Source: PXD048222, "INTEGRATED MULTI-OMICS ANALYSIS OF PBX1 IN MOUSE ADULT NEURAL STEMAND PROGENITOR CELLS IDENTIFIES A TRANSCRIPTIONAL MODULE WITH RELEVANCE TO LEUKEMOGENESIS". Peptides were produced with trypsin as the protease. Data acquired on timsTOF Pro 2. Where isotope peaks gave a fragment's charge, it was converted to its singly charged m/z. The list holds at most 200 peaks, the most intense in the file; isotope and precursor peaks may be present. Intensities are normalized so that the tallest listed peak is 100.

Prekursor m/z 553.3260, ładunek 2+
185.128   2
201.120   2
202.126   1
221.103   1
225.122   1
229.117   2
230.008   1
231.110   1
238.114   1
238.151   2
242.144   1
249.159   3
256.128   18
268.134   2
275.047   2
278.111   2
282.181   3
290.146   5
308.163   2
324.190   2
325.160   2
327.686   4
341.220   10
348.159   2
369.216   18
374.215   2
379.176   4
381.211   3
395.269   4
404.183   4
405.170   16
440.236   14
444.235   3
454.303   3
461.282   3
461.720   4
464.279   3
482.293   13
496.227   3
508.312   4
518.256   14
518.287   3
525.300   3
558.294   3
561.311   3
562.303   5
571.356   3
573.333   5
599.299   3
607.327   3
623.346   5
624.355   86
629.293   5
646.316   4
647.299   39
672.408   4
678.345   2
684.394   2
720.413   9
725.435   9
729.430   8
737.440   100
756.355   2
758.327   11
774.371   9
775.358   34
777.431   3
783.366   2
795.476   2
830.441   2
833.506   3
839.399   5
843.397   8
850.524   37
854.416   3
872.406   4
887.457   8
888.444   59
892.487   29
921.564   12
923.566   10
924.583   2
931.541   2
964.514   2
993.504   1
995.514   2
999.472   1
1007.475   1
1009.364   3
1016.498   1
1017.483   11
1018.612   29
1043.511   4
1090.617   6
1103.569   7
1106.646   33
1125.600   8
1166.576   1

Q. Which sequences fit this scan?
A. SPALLAIQHR
Certainty: 0.99
Competing matches: -

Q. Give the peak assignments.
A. [(440.236, "y3"), (624.355, "y5"), (737.440, "y6"), (850.524, "y7"), (921.564, "y8"), (461.282, "y8^2"), (1018.612, "y9"), (256.128, "b3"), (369.216, "b4"), (482.293, "b5"), (931.541, "b9"), (607.327, "y5-NH3"), (720.413, "y6-NH3"), (833.506, "y7-NH3"), (238.114, "b3-H2O"), (464.279, "b5-H2O"), (341.220, "a4"), (454.303, "a5"), (185.128, "int. AL"), (282.181, "int. PAL")]

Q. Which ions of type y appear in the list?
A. y3, y5, y6, y7, y8 and y9.

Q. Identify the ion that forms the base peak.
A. m/z 737.440 is y6: the last 6 residues (LAIQHR), charge 1+.

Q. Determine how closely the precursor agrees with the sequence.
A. Theoretical m/z = 553.3275, thus error = -2.6 ppm.

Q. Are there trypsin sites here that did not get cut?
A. No.